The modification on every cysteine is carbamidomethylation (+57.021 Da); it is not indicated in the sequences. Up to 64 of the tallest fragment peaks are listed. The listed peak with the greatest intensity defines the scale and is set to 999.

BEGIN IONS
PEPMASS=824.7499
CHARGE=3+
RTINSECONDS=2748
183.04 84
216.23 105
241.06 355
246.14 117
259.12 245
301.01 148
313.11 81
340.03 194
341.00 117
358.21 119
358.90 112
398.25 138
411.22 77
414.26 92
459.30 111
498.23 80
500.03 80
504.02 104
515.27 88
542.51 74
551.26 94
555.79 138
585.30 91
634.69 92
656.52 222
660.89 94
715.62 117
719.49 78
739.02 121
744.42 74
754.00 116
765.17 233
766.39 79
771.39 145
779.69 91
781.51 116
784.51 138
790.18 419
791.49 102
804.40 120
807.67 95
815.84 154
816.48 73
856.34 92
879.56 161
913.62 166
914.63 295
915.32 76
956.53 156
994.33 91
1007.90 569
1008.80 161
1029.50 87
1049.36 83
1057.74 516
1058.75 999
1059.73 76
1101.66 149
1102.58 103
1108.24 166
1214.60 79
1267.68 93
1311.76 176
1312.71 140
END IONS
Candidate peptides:
* [Carbamyl]-NTVTGEALDVSQGKEGGRDTPAVK, 0.85
Chemical formula: C101H170N32O40; Calculated mass: 2471.2252 Da; Residues whose order the peaks leave open: N1-T2, G5-E6, A7-D9, S11-Q12, G13-K14, E15-G16, G17-D19, V23-K24
Fragment ions:
241.06 → b2-H2O+
246.14 → y2+
259.12 → b2+
358.21 → b3+
414.26 → y4+
459.30 → b4+
498.23 → b5-H2O+ or y5-NH3+
515.27 → y5+
715.62 → y14++
719.49 → b21+++
739.02 → y22+++
765.17 → y15++
815.84 → b16++
914.63 → y18++
1007.90 → y20++
1029.50 → y10+
1057.74 → y21++
1214.60 → y12+

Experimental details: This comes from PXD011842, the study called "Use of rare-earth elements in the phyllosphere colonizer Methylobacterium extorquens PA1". The sample was sourced from Methylorubrum extorquens PA1. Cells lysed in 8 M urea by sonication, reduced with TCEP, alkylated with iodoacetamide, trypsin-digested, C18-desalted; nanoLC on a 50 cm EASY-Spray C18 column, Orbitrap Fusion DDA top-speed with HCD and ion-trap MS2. Recorded for this sample: strain: PA1; material: bacterial cells. The digestion used trypsin. For these measurements the instrument was Orbitrap Fusion and fragmentation was done by HCD. MS2 resolution: low (0.5 m/z tolerance).